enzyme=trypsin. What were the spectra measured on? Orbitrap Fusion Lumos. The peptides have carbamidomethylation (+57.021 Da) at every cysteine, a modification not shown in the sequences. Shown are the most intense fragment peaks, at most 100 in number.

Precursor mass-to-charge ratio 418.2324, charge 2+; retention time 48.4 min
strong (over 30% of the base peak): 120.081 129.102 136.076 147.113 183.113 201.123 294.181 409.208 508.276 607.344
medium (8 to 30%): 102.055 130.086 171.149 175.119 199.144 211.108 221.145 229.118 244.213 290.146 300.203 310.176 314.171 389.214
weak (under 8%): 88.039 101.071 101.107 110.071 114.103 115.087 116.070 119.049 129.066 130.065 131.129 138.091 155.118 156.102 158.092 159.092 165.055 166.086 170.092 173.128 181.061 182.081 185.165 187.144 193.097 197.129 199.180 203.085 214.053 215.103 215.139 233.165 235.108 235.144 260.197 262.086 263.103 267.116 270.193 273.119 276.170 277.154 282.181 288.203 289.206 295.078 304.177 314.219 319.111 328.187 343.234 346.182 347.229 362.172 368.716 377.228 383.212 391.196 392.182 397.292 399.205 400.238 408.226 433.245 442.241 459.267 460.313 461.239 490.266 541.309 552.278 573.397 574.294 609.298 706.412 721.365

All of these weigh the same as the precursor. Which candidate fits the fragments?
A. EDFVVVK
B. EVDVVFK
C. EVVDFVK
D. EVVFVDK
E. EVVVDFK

EVVVDFK, candidate E. b and y ions that find a matching peak: 2 for A, 6 for B, 7 for C, 7 for D and 9 for E.

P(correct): 0.99
Peak assignments:
imm. D: 88.039
imm. K: 101.107
a1: 102.055
imm. F: 120.081
y1-H2O: 129.102
y1-NH3: 130.086
y1: 147.113
int. VV-CO: 171.149
int. VV: 199.144
a2: 201.123
b2-H2O: 211.108
int. VD: 215.103
b2: 229.118
int. DF-CO: 235.108
int. DF: 263.103
y2-H2O: 276.170
y2-NH3: 277.154
y2: 294.181
y5²⁺: 304.177
b3-H2O: 310.176
int. VVD: 314.171
b3: 328.187
int. VDF: 362.172
y3-H2O: 391.196
y3-NH3: 392.182
y3: 409.208
int. VVDF: 461.239
y4-H2O: 490.266
y4: 508.276
y5: 607.344
y6: 706.412